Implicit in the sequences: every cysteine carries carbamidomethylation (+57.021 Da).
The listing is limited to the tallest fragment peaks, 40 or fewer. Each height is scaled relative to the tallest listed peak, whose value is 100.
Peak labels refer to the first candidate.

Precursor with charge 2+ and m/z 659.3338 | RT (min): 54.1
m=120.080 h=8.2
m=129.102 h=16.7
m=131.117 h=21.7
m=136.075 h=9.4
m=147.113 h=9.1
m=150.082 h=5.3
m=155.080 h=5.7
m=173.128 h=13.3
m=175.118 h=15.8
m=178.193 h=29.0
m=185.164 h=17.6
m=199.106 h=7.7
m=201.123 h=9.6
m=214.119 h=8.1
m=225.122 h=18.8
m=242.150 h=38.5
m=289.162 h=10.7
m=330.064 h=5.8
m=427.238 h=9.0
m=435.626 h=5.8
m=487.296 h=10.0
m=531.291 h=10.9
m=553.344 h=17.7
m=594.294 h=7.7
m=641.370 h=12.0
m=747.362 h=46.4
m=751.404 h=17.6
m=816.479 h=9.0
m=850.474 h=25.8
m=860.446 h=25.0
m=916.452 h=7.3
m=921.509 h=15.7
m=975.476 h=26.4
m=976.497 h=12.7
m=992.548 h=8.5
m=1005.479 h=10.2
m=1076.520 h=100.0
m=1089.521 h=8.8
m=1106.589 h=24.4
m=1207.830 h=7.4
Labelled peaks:
- 173.128: int IS-CO
- 175.118: y1
- 201.123: int IS
- 225.122: b2-NH3
- 242.150: b2
- 289.162: y2
- 531.291: y4
- 747.362: y6
- 860.446: y7
- 975.476: y8
- 1076.520: y9
Matches: {"LQTDISELENR": "secure"}
Mods: none; Elemental formula: C54H92N16O22; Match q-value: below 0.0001; Taxon: Homo sapiens; Neutral mass: 1316.653 Da

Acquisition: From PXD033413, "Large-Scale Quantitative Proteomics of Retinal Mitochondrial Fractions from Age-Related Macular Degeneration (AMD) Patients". The sample was prepared from Homo sapiens. Sample details: material: retinal pigment epithelium, organelle-enriched fraction; clinical group: early AMD (Minnesota Grading System stage 2). Proteolysis was carried out with trypsin. The spectra were recorded on Orbitrap Fusion Lumos.